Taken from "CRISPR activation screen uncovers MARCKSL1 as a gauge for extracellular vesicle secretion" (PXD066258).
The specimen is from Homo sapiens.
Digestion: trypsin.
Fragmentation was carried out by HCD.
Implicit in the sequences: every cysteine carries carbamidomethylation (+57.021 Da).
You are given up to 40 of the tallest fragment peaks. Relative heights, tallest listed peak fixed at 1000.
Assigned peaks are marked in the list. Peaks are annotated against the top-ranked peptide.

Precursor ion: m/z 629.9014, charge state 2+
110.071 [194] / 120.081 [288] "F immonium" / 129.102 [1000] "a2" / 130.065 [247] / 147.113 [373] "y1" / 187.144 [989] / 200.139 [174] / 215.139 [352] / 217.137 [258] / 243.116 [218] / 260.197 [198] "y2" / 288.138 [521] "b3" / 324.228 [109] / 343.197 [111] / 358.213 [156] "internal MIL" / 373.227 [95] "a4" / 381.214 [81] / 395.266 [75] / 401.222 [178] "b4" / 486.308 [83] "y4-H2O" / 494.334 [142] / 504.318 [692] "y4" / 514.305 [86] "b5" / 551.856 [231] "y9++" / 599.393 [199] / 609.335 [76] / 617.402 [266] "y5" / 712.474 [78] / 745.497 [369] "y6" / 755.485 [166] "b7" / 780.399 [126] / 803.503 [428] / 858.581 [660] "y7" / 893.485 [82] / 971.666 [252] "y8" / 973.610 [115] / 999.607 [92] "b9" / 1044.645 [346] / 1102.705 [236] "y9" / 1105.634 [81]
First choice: GVMILKLPFLK 99%
Monoisotopic mass: 1257.7883 Da; Mass error: -0.0 ppm; Cleavages seen: 8 of 10; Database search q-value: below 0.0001; Protein: Gem-associated protein 5 (GEMIN5, Q8TEQ6); Precursor neutral mass: 1257.788 Da; Order not shown by the fragments: G1-V2, P8-F9